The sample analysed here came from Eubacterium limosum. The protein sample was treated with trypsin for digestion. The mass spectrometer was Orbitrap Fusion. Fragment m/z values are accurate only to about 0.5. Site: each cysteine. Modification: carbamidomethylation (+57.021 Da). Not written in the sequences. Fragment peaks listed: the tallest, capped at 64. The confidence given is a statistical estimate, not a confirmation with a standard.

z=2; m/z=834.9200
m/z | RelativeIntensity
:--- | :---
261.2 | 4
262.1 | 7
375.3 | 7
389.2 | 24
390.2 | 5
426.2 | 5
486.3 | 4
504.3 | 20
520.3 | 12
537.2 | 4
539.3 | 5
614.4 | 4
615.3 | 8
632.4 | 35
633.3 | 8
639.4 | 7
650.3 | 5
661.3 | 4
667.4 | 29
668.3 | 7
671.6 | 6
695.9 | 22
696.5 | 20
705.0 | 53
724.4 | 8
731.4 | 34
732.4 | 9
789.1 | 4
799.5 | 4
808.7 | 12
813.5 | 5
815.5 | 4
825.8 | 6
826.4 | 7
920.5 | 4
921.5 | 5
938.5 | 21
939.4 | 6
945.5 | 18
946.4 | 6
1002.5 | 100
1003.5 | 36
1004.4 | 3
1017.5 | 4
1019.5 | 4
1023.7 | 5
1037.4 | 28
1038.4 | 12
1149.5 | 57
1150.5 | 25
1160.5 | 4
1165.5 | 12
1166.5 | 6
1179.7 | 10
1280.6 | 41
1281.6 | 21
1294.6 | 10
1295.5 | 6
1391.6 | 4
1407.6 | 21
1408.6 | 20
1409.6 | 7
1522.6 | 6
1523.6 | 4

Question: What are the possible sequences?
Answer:
- FIQMFGDVVQEIDK, probability 0.99

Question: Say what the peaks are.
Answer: 261.2 (b2), 262.1 (y2), 375.3 (y3), 389.2 (b3), 390.2 (b3 isotope), 486.3 (y4-H2O), 504.3 (y4), 520.3 (b4), 614.4 (y5-H2O), 615.3 (y5-NH3), 632.4 (y5), 633.3 (y5 isotope), 639.4 (a5), 650.3 (b5-NH3), 667.4 (b5), 668.3 (b5 isotope), 695.9 (y12-H2O^2), 705.0 (y12^2), 724.4 (b6), 731.4 (y6), 732.4 (y6 isotope), 813.5 (y7-NH3), 920.5 (b8-H2O), 921.5 (b8-NH3), 938.5 (b8), 939.4 (b8 isotope), 945.5 (y8), 946.4 (y8 isotope), 1002.5 (y9), 1003.5 (y9 isotope), 1019.5 (b9-H2O), 1037.4 (b9), 1038.4 (b9 isotope), 1149.5 (y10), 1150.5 (y10 isotope), 1165.5 (b10), 1166.5 (b10 isotope), 1280.6 (y11), 1281.6 (y11 isotope), 1294.6 (b11), 1295.5 (b11 isotope), 1391.6 (y12-NH3), 1407.6 (b12), 1408.6 (b12 isotope), 1522.6 (b13), 1523.6 (b13 isotope)

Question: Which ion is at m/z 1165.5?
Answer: The m/z 1165.5 peak is b10, meaning the first 10 residues (FIQMFGDVVQ), charge 1+.

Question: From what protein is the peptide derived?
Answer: Pyruvate, phosphate dikinase (ppdK, A0ABT5UJH0), residues 136 to 149; the same sequence is also encoded elsewhere (other genes: 1).

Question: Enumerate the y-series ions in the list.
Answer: y2, y3, y4, y5, y6, y8, y9, y10, y11 and y12.